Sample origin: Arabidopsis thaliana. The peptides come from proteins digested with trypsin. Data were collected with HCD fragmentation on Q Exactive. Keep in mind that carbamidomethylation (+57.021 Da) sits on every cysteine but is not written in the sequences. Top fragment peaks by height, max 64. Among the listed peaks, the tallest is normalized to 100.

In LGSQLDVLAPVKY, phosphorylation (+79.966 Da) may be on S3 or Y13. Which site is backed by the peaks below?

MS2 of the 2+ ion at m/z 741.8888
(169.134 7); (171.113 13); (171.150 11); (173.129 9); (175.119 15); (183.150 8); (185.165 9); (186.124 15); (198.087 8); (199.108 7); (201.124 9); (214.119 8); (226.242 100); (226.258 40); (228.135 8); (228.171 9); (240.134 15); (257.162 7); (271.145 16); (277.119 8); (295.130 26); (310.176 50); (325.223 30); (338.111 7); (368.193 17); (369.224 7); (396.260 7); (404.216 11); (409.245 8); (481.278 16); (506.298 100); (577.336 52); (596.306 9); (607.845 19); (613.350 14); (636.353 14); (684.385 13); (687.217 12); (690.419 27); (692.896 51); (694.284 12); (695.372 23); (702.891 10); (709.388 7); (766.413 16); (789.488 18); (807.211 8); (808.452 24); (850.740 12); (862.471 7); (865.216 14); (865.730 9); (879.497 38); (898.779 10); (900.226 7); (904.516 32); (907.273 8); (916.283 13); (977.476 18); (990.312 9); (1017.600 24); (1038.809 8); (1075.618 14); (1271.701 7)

Assigned site S3: LGS[Phospho]QLDVLAPVKY. When tested against y2 at 310.176, y4 at 506.298 and y5 at 577.336, the placement at S3 holds and the placement at Y13 does not.

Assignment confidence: 0.90
Fragment ions: 310.176: y2, 409.245: y3, 506.298: y4, 577.336: y5, 690.419: y6, 789.488: y7, 904.516: y8, 1017.600: y9, 171.113: b2, 338.111: b3, 694.284: b6, 977.476: b9, 607.845: y11-H3PO4++, 1271.701: y12-H3PO4, 636.353: y12-H3PO4++, 240.134: b3-H3PO4, 368.193: b4-H3PO4, 481.278: b5-H3PO4, 596.306: b6-H3PO4, 695.372: b7-H3PO4, 808.452: b8-H3PO4, 879.497: b9-H3PO4, 1075.618: b11-H3PO4, 692.896: precursor-H3PO4++, 228.171: internal VK, 325.223: internal PVK, 396.260: internal APVK